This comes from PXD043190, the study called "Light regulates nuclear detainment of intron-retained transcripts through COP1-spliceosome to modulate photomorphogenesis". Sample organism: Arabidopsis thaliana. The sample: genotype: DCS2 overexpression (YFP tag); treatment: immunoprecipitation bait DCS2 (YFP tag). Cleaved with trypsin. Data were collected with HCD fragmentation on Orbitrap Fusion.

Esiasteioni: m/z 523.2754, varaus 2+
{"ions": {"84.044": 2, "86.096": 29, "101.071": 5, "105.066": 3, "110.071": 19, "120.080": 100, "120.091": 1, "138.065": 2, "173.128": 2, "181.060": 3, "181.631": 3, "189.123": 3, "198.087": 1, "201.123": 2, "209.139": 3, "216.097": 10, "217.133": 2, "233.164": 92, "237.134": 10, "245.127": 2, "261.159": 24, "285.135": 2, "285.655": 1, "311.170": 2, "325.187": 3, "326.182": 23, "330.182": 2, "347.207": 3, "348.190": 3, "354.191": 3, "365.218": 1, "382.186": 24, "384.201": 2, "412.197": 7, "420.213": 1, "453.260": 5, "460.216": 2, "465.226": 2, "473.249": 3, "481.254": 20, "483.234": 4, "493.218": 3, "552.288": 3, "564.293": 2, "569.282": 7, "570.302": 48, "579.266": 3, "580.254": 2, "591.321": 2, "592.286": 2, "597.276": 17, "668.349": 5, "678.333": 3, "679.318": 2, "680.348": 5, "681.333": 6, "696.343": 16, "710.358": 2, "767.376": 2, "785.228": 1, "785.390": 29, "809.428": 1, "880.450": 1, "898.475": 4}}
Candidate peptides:
1. FLSQPFHVA (confidence 99%)
Mass error: -2.9 ppm | Intensity explained: 80% | Backbone bonds with an ion: 7 of 8 | Cleavage: one end was not made by the enzyme | Stretches of unproven order: V8-A9
Peak annotations:
* 84.04 = imm Q-NH3
* 86.10 = imm L/I
* 101.07 = imm Q
* 110.07 = imm H
* 120.08 = imm F
* 173.13 = internal-LS-CO
* 189.12 = y2
* 198.09 = internal-SQ-H2O
* 201.12 = internal-LS
* 209.14 = internal-HV-CO
* 216.10 = internal-SQ
* 217.13 = internal-PF-CO
* 233.16 = a2
* 237.13 = internal-HV
* 245.13 = internal-PF
* 261.16 = b2
* 285.14 = internal-FH
* 285.66 = y5^2
* 326.18 = y3
* 330.18 = b3-H2O
* 348.19 = b3
* 382.19 = internal-PFH
* 384.20 = internal-FHV
* 420.21 = b7-H2O^2
* 460.22 = internal-SQPF
* 473.25 = y4
* 481.25 = internal-PFHV
* 570.30 = y5
* 681.33 = y6-NH3
* 767.38 = y7-H2O
* 785.39 = y7
* 898.48 = y8